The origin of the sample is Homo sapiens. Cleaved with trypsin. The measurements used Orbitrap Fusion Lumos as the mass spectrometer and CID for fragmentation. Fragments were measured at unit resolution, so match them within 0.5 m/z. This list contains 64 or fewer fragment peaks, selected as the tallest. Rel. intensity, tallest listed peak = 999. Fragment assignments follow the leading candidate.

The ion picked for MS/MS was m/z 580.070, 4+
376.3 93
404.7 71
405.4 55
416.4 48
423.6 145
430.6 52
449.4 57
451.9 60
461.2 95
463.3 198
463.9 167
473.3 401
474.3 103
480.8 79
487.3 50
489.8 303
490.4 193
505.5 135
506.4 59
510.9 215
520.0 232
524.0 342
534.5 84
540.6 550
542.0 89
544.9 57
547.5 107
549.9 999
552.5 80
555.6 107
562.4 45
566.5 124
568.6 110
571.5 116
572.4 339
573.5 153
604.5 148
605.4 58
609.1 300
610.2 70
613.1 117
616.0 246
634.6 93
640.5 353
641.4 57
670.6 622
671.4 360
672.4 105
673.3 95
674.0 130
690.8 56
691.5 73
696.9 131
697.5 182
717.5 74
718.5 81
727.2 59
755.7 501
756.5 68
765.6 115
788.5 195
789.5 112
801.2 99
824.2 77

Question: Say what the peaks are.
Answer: 376.3 -> y3; 404.7 -> y7^2; 463.3 -> a2 or b6^2; 473.3 -> y4; 489.8 -> y9^2; 520.0 -> b7^2; 547.5 -> y10^2; 549.9 -> b13^3; 555.6 -> b8^2; 572.4 -> y5; 573.5 -> y5 iso1; 613.1 -> b9^2; 640.5 -> y12^2; 670.6 -> b10^2; 671.4 -> y6; 672.4 -> y6 iso1; 696.9 -> y13^2; 717.5 -> b4; 727.2 -> b11^2; 755.7 -> b12^2; 765.6 -> y14^2; 788.5 -> b5; 789.5 -> b5 iso1; 801.2 -> y15^2; 824.2 -> b13^2

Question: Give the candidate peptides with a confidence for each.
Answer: (+229.16)-FNLLAHLADDLGHVVPNSR [confident, 99%]

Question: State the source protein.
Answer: Large ribosomal subunit protein mL50 (MRPL50, Q8N5N7), residues 98 to 116.